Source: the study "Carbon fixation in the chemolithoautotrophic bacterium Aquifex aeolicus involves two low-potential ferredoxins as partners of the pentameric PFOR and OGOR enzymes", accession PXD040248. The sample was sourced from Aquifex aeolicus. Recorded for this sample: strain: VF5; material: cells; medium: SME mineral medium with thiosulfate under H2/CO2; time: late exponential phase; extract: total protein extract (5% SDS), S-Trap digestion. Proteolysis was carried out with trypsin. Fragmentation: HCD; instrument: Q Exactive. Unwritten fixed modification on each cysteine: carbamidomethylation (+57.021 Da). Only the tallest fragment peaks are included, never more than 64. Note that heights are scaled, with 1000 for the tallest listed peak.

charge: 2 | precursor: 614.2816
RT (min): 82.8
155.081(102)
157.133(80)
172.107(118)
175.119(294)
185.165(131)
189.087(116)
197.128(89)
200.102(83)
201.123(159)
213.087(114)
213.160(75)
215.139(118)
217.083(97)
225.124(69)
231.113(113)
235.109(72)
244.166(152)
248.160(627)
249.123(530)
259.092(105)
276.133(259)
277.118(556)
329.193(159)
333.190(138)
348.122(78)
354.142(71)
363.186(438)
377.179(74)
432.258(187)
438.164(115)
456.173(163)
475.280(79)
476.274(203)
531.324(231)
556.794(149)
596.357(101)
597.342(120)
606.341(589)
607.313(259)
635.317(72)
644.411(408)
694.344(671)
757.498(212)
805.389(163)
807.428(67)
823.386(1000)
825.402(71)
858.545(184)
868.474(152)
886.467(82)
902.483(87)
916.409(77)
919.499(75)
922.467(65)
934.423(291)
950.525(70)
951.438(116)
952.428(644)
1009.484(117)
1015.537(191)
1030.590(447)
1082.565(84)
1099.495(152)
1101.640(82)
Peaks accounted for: y2 +TK = 248.160, y3 +D = 363.186, y4 +I = 476.274, y5 +M = 607.313, y6 +S = 694.344, y7 +E = 823.386, y8 +E = 952.428, y9 +F = 1099.495, b3 +GAF = 276.133, y8-18 = 934.423, ESM internal = 348.122
Top hit: GAFEESMIDTK (very high, 99%)
Monoisotopic mass: 1226.5489 Da; Intensity explained: 36%; Cleavages seen: 8 of 10; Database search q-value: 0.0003; Source protein: Hydrogenase large subunit (mbhL1, O66895); Location: 577-587; Protein's organism: Aquifex aeolicus; Observed mass: 1226.549 Da; Order not fixed by the main ion series: G1-A2, T10-K11